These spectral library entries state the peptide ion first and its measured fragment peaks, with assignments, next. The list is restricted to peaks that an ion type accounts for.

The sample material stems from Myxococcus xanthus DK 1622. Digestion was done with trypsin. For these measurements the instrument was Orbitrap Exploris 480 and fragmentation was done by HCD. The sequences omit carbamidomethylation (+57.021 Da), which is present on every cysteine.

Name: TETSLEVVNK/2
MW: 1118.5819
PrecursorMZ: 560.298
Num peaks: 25
261.156 30 y2
314.132 3 b3-H2O
330.166 5 int(SLE)
332.145 9 b3
342.203 3 int(LEV)
360.225 21 y3
401.166 5 b4-H2O
429.233 5 int(SLEV)
431.216 8 int(ETSL)
436.247 4 y8-H2O(2+)
445.253 3 y8(2+)
459.294 13 y4
514.253 3 b5-H2O
551.299 20 precursor-H2O(2+)
551.790 28 precursor-NH3(2+)
570.328 3 y5-H2O
643.297 4 b6-H2O
661.305 3 b6
701.423 19 y6
742.357 4 b7-H2O
788.454 35 y7
872.473 4 y8-NH3
889.501 100 y8
1000.526 2 y9-H2O
1018.542 4 y9
Certainty: 99%